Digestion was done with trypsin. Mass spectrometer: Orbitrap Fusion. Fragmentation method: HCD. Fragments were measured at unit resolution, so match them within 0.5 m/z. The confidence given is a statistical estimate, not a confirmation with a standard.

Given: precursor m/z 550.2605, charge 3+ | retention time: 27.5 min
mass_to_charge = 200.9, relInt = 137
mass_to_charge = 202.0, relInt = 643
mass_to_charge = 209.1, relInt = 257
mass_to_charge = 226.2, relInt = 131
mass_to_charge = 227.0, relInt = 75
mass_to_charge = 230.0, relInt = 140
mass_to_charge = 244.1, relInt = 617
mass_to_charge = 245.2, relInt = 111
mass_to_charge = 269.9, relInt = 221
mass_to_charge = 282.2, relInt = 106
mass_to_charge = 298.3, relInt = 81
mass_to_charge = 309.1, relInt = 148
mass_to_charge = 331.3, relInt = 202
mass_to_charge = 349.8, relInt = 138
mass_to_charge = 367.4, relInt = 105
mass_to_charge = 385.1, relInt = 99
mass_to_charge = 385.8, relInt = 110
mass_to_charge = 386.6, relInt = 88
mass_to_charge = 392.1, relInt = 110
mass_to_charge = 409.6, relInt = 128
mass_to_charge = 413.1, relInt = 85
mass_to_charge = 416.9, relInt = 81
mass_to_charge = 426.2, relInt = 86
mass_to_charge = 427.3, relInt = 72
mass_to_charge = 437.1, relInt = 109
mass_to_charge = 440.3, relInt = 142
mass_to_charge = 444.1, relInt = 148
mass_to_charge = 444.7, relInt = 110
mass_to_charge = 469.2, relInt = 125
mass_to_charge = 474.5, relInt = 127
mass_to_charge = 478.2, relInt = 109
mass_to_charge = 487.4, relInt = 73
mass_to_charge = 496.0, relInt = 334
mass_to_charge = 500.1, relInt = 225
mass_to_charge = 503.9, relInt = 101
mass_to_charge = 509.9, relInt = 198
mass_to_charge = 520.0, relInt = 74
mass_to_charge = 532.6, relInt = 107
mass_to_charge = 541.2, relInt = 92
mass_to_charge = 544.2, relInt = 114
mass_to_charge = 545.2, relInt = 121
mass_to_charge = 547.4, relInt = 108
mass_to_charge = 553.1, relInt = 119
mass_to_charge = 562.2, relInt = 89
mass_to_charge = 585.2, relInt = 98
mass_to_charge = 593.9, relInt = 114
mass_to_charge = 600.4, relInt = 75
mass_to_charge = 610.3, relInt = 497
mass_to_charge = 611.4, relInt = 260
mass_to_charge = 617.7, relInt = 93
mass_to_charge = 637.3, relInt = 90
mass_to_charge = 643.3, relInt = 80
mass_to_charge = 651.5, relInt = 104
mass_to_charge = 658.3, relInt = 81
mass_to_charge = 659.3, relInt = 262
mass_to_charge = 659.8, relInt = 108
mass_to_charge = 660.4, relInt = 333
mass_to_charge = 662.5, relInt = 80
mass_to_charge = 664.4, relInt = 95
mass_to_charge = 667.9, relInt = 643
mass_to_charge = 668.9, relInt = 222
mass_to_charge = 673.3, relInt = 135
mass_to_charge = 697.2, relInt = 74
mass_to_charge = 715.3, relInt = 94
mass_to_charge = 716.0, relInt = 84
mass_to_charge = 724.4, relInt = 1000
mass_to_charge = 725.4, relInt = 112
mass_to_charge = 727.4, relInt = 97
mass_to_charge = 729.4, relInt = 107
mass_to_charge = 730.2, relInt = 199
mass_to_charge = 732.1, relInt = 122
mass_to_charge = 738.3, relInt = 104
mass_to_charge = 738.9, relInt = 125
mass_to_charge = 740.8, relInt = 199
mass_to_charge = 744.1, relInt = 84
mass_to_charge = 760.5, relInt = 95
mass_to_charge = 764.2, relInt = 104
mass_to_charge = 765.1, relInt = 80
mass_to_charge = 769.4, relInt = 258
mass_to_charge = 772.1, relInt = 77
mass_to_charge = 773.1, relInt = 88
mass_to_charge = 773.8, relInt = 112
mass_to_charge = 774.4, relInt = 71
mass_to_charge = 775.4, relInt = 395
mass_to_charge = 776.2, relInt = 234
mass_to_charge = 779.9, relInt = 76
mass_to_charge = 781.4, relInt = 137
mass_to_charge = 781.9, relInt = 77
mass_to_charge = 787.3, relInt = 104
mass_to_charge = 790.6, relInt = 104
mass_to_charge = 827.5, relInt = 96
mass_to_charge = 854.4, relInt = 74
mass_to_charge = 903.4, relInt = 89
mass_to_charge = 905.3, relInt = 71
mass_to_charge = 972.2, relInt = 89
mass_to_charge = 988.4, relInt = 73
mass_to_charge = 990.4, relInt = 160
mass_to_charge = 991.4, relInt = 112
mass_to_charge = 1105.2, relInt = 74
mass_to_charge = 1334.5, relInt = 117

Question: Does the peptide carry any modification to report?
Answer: None to report.

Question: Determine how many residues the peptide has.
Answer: Number of residues: 15.

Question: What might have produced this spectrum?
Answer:
1) SNIDNDSKDTDLSPK (near certain, 99%)

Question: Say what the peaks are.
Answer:
y13^2+ 724.4
b2 202.0
y12^2+ 667.9
y2 244.1
y11^2+ 610.3
y7 775.4
y9^2+ 496.0
y6 660.4
b6 659.3
y7 iso1 776.2
y9 990.4
y4 444.1
y14^2+ 781.4
y2-H2O 226.2
y10^2+ 553.1
y12 1334.5
y9 iso1 991.4
b12^2+ 659.8
y8 903.4
y4-H2O 426.2
b4-NH3 413.1
y6-NH3 643.3